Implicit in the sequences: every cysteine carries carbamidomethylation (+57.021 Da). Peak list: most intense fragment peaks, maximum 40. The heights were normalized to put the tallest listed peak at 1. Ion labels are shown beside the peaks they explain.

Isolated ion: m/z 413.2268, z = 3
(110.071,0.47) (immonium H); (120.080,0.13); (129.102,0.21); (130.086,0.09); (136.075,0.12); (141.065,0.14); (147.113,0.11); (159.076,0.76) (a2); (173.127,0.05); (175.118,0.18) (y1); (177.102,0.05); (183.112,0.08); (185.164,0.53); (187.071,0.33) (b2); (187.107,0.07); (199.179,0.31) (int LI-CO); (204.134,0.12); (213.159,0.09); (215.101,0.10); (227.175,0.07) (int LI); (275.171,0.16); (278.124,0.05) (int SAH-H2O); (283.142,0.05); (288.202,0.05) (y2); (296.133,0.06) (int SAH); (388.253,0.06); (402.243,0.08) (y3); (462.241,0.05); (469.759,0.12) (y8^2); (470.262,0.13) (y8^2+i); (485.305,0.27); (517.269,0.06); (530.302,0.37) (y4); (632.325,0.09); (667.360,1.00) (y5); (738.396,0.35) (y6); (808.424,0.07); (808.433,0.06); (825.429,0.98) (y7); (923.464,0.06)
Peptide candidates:
1. DALISAHQNIR 99%
Modifications: none
Chemical formula: C52H88N18O17
Matched intensity: 65%
Bonds covered: 9 of 10
Measured neutral mass: 1236.659 Da

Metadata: Peptides were generated by digestion with trypsin. Instrument for these spectra: Q Exactive. Fragment peaks have been charge-reduced to 1+ wherever their charge could be determined.